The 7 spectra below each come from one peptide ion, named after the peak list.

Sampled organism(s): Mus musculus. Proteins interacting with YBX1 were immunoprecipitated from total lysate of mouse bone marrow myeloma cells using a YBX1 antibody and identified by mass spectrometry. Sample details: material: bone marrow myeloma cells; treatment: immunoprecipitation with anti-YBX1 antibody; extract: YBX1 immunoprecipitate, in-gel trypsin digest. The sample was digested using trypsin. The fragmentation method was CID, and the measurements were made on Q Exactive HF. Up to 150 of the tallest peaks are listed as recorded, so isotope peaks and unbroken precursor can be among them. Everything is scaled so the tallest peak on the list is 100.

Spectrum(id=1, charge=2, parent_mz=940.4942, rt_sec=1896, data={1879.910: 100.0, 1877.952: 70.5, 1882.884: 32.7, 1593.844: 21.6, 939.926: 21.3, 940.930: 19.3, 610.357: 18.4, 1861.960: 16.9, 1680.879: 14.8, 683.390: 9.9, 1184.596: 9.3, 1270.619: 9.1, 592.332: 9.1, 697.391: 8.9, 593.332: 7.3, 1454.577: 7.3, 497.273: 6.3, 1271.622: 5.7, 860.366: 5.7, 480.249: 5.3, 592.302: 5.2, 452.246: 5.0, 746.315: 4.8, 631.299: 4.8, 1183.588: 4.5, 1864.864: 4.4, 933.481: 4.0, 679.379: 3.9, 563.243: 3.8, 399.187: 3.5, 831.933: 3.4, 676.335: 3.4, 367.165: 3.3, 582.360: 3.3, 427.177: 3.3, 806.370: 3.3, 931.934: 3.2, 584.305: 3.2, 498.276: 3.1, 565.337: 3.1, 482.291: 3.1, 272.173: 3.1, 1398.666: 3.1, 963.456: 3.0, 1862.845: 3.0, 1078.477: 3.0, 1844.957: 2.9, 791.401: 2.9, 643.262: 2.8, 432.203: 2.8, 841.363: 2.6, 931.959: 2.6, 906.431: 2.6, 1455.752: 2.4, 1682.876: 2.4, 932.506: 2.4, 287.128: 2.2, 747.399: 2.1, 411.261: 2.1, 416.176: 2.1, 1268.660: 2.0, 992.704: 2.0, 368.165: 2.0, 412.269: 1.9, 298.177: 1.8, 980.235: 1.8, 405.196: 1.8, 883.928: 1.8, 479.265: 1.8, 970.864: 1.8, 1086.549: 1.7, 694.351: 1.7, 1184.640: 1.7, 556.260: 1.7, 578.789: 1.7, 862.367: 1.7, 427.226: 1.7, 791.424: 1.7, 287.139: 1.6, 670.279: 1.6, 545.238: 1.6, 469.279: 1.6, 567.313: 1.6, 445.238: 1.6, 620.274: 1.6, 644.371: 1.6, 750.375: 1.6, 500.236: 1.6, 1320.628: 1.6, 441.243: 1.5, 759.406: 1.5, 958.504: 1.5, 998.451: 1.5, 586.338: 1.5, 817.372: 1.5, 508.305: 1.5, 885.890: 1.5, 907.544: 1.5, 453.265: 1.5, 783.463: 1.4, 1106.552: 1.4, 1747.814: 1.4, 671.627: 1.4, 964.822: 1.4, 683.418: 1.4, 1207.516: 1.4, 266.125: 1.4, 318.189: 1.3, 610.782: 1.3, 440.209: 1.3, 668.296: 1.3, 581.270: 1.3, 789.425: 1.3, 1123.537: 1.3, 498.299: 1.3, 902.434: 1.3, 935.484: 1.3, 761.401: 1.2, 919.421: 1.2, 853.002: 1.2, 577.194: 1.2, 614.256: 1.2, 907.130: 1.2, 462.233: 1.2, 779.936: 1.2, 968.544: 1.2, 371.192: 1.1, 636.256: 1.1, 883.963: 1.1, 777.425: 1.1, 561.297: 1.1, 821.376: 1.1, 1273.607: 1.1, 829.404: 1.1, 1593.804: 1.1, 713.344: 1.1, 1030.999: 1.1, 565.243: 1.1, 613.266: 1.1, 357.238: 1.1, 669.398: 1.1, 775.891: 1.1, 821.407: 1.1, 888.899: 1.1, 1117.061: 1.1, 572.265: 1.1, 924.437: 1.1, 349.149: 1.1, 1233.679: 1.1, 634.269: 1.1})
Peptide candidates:
  QASPLISPLLNDQAC[Carbamidomethyl]PR (prob. 99%)
Precursor mass error: +6.2 ppm
Peaks accounted for:
272.173: y2
432.203: y3
631.299: y5
860.366: y7
1086.549: y9
1183.588: y10
592.302: y10^2
1270.619: y11
1593.844: y14
1680.879: y15
287.139: b3
497.273: b5
610.357: b6
697.391: b7
831.933: y15-H2O^2
367.165: b4-NH3
479.265: b5-H2O
480.249: b5-NH3
679.379: b7-H2O
777.425: b8-NH3
469.279: a5
582.360: a6
669.398: a7
298.177: int SPL
411.261: int SPLI
498.276: b5 13C
1271.622: y11 13C

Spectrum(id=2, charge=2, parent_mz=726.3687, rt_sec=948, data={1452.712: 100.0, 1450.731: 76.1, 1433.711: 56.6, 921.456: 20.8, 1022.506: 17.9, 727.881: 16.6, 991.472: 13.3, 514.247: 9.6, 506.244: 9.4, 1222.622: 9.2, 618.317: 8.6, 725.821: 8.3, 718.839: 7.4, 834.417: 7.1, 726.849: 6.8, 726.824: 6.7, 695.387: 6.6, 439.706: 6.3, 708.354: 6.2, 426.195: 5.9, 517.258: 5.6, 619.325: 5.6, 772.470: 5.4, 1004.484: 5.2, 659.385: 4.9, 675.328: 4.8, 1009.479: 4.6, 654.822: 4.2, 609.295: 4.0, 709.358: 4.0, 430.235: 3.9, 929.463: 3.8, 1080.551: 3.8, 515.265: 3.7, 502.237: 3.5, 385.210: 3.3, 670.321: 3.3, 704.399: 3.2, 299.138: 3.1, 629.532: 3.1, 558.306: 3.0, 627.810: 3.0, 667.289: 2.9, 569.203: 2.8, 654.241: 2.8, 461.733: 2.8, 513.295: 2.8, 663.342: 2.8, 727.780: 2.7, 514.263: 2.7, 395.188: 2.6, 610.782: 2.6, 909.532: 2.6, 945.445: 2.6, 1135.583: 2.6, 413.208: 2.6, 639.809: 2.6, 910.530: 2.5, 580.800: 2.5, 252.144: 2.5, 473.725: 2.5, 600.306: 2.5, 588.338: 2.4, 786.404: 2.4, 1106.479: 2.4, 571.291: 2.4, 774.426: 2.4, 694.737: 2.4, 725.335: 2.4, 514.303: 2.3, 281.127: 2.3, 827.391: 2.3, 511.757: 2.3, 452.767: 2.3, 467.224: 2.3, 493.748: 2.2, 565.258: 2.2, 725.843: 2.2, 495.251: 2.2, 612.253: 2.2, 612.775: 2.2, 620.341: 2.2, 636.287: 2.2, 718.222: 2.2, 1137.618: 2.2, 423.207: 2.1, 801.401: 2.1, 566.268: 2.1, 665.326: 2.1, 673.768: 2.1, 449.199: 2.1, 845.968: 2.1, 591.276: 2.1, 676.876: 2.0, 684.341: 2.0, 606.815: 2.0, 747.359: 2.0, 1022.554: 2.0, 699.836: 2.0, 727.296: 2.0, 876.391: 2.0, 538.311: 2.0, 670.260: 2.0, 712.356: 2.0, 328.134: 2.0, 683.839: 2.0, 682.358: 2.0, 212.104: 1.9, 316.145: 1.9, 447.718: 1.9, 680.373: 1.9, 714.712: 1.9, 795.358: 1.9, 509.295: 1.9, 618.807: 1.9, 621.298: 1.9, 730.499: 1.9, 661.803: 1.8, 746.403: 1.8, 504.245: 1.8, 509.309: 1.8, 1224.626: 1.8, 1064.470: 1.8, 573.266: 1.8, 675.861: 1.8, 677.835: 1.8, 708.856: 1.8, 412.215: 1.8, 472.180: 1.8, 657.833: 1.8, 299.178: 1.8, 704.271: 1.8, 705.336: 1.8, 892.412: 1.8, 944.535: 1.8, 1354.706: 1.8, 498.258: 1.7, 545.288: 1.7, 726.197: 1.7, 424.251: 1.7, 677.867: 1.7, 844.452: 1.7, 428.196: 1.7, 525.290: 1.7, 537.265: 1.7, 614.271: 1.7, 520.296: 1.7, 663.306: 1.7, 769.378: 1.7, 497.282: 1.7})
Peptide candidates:
  QTSLTSSQLTEEK (prob. 99%)
Precursor mass error: +5.3 ppm
Peaks accounted for:
506.244: y4
834.417: y7
921.456: y8
1022.506: y9
511.757: y9^2
1135.583: y10
1222.622: y11
430.235: b4
618.317: b6
705.336: b7
1004.484: y9-H2O
212.104: b2-H2O
299.138: b3-H2O
412.215: b4-H2O
413.208: b4-NH3
514.247: b5-NH3
600.306: b6-H2O
929.463: b9-NH3
619.325: b6 13C

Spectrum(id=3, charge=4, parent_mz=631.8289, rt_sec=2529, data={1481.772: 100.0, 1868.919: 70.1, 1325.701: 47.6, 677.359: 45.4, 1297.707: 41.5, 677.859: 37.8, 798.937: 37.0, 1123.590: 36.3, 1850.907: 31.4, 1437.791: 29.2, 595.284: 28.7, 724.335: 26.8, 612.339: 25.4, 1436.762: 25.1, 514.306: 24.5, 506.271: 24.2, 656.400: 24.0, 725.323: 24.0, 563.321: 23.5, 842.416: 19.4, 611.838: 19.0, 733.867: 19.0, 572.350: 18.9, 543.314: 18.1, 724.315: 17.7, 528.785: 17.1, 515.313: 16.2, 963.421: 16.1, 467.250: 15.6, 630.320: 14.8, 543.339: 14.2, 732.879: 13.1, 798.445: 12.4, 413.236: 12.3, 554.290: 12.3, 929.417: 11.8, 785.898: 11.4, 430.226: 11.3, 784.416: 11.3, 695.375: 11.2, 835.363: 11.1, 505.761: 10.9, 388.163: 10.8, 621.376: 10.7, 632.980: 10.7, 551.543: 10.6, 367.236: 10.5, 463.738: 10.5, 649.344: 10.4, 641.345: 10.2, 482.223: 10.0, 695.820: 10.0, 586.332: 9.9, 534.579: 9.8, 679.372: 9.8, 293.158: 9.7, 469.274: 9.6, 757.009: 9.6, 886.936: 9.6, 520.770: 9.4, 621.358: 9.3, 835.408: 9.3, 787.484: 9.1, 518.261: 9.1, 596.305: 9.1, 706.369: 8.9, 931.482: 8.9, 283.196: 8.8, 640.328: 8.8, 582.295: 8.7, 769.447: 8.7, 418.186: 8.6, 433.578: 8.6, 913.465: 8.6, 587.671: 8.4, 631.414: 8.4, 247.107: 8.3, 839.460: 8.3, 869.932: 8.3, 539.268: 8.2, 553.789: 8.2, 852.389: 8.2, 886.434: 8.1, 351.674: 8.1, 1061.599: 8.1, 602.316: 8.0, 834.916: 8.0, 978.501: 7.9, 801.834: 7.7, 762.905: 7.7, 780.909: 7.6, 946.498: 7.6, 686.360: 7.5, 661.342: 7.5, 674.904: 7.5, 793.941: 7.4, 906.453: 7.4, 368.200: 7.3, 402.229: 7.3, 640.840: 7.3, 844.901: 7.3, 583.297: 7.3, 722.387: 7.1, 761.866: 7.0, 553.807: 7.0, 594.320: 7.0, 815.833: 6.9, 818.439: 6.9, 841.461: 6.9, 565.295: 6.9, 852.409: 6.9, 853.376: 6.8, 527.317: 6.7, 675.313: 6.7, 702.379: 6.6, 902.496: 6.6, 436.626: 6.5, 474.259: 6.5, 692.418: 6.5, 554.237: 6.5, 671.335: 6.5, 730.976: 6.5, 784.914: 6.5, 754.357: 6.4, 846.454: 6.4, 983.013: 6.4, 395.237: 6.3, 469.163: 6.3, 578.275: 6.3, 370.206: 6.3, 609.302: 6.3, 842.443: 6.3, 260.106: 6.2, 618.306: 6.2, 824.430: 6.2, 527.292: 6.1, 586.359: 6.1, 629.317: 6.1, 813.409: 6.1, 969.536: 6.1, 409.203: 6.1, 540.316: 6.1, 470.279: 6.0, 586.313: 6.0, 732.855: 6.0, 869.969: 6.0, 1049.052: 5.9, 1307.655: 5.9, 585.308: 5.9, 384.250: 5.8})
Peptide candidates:
  LTTNILGGC[Carbamidomethyl]IQMVLGQIEDHRR (prob. 90%)
Precursor mass error: -7.3 ppm
Peaks accounted for:
505.761: y8^2
1123.590: y9
611.838: y10^2
677.359: y11^2
1481.772: y12
906.453: y15^2
1868.919: y16
661.342: y17^3
430.226: b4
543.314: b5
656.400: b6
565.295: y4-H2O
553.789: y9-NH3^2
732.879: y12-NH3^2
1850.907: y16-H2O
388.163: int LGGC[Carbamidomethyl]
612.339: y10^2 13C
677.859: y11^2 13C

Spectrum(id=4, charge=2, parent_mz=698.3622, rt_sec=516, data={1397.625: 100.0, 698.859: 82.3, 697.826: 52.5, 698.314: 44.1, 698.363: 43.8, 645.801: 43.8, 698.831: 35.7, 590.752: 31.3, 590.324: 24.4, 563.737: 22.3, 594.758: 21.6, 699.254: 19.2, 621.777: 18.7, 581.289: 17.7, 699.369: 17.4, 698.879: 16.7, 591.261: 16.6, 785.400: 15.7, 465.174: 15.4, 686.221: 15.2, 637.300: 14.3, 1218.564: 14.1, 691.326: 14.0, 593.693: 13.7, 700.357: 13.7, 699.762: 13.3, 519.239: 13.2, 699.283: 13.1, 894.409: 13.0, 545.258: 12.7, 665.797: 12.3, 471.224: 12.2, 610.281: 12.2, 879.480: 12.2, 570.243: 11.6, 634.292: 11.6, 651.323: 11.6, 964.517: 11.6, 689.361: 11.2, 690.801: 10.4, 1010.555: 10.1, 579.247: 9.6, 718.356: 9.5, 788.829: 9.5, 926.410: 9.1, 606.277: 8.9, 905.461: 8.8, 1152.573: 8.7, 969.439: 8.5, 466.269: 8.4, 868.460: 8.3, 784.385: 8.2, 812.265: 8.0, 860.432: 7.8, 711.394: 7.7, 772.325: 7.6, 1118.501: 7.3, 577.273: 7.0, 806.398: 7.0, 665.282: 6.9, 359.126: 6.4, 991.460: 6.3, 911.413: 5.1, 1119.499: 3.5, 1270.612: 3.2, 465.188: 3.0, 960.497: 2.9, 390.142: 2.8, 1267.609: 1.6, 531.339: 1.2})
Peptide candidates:
  KDTSSSTVVSTQR (prob. 90%)
Precursor mass error: +7.0 ppm
Peaks accounted for:
590.324: y5
964.517: y9
1152.573: y11
1267.609: y12
519.239: b5
606.277: b6
806.398: b8
905.461: b9
860.432: y8-NH3
689.361: prec-H2O^2
698.363: prec^2

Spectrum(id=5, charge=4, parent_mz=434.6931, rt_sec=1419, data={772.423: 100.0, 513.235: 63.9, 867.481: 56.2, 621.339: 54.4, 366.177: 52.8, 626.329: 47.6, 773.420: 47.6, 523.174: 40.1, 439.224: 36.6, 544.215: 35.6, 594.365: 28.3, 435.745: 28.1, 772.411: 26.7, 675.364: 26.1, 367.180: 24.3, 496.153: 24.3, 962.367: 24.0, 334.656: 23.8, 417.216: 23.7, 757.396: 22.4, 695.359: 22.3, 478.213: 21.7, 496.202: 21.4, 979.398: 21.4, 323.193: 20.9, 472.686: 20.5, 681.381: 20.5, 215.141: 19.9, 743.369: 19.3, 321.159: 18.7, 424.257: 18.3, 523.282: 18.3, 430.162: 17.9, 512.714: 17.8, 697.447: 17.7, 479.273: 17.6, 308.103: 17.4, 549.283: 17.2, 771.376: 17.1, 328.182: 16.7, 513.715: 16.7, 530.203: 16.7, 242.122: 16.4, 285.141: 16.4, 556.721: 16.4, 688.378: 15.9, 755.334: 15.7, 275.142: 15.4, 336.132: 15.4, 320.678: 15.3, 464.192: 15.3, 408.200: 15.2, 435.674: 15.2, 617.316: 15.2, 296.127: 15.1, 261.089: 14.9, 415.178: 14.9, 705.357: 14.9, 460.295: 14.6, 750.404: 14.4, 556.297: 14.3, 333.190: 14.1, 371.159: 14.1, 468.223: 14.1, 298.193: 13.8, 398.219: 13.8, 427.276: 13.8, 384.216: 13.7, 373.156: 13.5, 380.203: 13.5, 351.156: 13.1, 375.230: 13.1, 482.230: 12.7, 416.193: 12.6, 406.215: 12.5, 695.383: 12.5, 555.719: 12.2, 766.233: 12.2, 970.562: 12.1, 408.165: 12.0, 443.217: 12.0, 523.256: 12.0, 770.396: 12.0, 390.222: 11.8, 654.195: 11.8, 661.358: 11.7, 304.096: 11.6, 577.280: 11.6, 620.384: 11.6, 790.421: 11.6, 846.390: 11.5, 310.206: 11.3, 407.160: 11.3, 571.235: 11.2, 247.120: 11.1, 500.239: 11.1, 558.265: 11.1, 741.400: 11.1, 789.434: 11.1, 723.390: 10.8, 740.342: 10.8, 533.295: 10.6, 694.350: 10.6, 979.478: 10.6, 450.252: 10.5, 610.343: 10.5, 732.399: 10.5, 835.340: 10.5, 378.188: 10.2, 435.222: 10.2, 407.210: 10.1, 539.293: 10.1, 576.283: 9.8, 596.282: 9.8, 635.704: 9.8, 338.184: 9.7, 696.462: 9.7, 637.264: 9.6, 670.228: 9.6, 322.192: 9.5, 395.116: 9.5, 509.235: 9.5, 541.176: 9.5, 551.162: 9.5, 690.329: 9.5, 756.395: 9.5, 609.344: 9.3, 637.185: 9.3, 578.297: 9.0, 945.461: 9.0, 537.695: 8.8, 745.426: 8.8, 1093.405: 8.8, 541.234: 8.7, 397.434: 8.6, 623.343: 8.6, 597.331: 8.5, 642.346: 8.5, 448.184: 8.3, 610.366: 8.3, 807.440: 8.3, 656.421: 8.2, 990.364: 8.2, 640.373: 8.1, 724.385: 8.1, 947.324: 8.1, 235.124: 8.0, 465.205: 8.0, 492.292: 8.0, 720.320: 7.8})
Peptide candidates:
  DLHFLMEC[Carbamidomethyl]NHEYK (prob. 90%)
Precursor mass error: -3.5 ppm
Peaks accounted for:
439.224: y3
576.283: y4
690.329: y5
979.398: y7
555.719: y8^2
366.177: b3
513.235: b4
626.329: b5
558.265: y4-H2O
962.367: y7-NH3
1093.405: y8-NH3
338.184: a3
367.180: b3 13C

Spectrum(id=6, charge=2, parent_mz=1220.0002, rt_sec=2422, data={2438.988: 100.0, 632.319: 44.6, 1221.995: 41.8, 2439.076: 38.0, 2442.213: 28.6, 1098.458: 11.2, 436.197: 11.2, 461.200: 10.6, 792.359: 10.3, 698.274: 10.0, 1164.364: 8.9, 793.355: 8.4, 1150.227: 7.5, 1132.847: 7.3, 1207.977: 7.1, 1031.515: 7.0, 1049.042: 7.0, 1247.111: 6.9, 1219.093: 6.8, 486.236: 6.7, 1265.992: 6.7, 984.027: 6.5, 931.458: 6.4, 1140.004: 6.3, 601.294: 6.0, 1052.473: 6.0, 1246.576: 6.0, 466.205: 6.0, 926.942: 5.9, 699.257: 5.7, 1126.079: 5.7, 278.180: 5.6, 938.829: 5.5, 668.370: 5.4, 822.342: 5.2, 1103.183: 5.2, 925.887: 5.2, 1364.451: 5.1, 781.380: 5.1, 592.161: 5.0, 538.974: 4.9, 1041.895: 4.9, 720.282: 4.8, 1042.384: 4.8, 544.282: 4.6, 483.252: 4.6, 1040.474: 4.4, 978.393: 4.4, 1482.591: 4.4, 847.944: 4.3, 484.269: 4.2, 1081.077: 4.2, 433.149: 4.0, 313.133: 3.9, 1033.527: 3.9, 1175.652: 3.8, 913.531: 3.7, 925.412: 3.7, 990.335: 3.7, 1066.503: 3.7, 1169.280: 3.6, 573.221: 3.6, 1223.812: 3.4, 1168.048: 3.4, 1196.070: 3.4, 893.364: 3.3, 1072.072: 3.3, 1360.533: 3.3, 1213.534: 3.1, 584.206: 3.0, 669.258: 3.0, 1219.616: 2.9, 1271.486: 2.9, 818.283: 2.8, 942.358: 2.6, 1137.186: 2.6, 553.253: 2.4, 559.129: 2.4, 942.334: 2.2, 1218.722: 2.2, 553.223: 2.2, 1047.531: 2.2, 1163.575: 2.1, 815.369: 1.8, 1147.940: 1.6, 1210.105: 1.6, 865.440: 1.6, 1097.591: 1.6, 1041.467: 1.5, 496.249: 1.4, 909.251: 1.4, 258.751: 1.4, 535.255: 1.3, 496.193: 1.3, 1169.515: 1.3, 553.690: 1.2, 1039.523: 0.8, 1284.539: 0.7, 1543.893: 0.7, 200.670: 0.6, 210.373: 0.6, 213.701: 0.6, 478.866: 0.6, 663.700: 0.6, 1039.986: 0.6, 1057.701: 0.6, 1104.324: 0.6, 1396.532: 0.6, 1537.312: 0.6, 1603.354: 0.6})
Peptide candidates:
  GWC[Carbamidomethyl]FFEDDVNEFTC[Carbamidomethyl]PVC[Carbamidomethyl]TR (prob. 90%)
Precursor mass error: +3.8 ppm
Peaks accounted for:
436.197: y3
632.319: y5
792.359: y6
1040.474: y8
1169.515: y9
1098.458: y17^2
698.274: b5
942.334: b7
2438.988: prec
793.355: y6 13C

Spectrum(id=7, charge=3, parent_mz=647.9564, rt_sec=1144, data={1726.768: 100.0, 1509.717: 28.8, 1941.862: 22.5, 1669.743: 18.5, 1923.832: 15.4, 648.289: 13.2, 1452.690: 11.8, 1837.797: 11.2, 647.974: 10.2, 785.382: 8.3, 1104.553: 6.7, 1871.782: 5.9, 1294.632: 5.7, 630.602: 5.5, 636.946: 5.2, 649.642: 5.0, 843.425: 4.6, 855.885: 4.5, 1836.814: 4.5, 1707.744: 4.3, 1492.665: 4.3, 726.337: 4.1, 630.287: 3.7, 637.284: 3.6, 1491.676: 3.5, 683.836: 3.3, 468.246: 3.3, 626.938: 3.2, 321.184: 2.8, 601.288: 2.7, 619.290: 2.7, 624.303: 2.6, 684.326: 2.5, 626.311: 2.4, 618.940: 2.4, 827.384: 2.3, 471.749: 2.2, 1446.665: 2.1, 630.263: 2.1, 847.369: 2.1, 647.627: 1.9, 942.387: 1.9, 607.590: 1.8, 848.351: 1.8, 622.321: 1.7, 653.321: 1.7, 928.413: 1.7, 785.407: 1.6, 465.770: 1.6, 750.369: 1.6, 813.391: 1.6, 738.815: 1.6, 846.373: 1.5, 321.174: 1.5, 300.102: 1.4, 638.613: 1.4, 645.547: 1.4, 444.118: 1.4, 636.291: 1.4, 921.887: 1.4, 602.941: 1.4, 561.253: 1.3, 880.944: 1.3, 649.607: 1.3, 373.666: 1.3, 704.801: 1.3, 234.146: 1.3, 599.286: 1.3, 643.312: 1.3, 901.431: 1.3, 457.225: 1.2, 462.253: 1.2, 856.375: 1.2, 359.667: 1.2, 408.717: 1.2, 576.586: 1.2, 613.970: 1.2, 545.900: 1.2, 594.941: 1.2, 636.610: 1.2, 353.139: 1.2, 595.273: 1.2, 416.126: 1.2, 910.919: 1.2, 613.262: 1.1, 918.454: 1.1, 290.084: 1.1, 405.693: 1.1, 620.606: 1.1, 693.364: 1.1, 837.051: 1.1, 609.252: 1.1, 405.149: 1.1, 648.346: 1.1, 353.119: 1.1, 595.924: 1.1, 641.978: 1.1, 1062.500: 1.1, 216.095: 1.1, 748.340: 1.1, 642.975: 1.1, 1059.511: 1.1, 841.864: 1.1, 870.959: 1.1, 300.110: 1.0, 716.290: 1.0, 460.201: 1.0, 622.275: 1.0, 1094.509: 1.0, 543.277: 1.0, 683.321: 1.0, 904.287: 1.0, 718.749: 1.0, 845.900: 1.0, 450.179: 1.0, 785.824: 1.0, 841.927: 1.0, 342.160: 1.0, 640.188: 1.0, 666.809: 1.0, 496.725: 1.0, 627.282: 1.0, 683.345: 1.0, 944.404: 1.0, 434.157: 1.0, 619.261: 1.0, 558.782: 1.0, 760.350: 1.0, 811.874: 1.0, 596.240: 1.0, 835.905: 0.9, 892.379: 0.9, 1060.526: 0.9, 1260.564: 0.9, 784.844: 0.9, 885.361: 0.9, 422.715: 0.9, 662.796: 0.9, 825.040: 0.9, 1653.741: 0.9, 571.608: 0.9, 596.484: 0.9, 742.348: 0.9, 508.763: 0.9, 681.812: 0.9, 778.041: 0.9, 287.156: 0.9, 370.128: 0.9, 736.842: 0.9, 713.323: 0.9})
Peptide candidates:
  SQGC[Carbamidomethyl]GSNFYRPGYFSSK (prob. 99%)
Precursor mass error: -0.1 ppm
Peaks accounted for:
234.146: y2
321.174: y3
468.246: y4
785.382: y7
1104.553: y9
626.311: y10^2
1452.690: y12
1509.717: y13
1669.743: y14
1726.768: y15
216.095: b2
1836.814: y16-H2O
1837.797: y16-NH3
416.126: b4-NH3
619.261: b11-NH3^2
1941.862: prec